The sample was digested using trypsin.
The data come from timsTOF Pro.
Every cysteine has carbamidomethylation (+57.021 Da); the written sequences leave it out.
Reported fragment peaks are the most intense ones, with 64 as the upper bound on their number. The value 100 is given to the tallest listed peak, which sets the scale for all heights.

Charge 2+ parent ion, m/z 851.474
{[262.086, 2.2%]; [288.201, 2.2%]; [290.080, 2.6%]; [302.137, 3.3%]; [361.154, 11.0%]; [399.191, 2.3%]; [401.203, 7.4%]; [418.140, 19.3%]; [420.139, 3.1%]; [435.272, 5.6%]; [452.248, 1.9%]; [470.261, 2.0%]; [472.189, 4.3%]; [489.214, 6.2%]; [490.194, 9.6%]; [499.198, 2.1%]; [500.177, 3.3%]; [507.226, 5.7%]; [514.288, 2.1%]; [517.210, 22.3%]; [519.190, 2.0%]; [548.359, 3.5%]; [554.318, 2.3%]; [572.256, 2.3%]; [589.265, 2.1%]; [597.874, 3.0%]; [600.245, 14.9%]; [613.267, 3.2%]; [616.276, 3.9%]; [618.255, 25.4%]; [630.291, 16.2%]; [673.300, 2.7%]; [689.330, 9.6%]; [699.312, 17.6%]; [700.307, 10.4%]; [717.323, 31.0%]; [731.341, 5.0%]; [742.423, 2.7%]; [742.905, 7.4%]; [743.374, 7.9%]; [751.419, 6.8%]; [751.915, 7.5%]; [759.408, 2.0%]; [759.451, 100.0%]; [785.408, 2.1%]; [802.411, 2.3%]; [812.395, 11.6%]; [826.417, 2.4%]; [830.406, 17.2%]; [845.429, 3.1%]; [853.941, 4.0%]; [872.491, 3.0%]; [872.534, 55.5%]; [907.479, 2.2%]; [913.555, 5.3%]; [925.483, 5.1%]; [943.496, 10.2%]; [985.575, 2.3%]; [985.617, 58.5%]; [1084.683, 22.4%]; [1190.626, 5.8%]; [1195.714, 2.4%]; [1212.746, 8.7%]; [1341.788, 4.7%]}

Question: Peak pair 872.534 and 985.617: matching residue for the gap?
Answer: The gap equals 113.083 and corresponds to leucine or isoleucine (L/I), which has a residue mass of 113.084.

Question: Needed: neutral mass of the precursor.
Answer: That works out to 1700.933 Da: (m/z − 1.00728) × 2.

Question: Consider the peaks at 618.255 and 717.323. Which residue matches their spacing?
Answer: It works out to 99.068, which fits valine (V) (residue mass 99.068).

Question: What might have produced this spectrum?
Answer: TVCEQVILPNLFLR
Confidence in the match: almost certain

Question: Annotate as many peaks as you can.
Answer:
| m/z | ion |
|---|---|
| 262.086 | internal CE-CO |
| 288.201 | y2 |
| 290.080 | internal CE |
| 361.154 | b3 |
| 418.140 | internal CEQ |
| 435.272 | y3 |
| 470.261 | internal EQVI |
| 472.189 | b4-H2O |
| 490.194 | b4 |
| 517.210 | internal VCEQ |
| 548.359 | y4 |
| 600.245 | b5-H2O |
| 618.255 | b5 |
| 689.330 | a6 |
| 699.312 | b6-H2O |
| 717.323 | b6 |
| 742.423 | y6-NH3 |
| 742.905 | y12-NH3²⁺ |
| 751.419 | y12²⁺ |
| 751.915 | y12²⁺ M+1 |
| 759.451 | y6 |
| 802.411 | a7 |
| 812.395 | b7-H2O |
| 830.406 | b7 |
| 872.534 | y7 |
| 925.483 | b8-H2O |
| 943.496 | b8 |
| 985.617 | y8 |
| 1084.683 | y9 |
| 1195.714 | y10-NH3 |
| 1212.746 | y10 |
| 1341.788 | y11 |